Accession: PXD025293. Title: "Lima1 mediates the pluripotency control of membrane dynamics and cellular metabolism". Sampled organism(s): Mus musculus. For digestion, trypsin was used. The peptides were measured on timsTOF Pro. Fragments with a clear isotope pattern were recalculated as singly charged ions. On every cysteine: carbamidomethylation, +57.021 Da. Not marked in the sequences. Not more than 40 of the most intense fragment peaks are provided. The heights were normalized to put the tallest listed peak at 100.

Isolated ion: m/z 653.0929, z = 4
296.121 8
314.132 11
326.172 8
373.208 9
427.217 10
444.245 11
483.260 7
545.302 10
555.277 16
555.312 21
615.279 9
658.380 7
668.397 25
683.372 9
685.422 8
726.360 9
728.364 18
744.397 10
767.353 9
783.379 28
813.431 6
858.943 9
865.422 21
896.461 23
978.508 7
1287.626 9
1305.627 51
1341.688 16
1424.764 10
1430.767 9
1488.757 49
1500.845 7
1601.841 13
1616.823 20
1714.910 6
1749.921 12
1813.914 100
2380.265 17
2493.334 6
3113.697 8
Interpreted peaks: 615.279 is y5, 728.364 is y6, 865.422 is y7, 978.508 is y8, 1341.688 is y11, 1488.757 is y12, 1601.841 is y13, 858.943 is y14^2, 1813.914 is y15, 555.312 is b5, 668.397 is b6, 1424.764 is y12-CH4SO, 1749.921 is y15-CH4SO, 296.121 is int. PTD-H2O, 314.132 is int. PTD, 326.172 is int. PDI, 427.217 is int. PTDI, 555.277 is int. PTDIQ
Proposed peptide: LKPTDIQPDIFSYLLHLM[+15.9949]YTGK, probability 90%
PTMs: oxidation on M18; Chemical formula: C122H189N27O34S; Matched intensity: 56%; Backbone bonds with an ion: 11 of 21; Protein: Zinc finger and BTB domain containing 2 (Zbtb2, Q3V3W4); Location: 63-84; Measured neutral mass: 2608.342 Da; Stretches of unproven order: L1-D5, S12-L14, M18-K22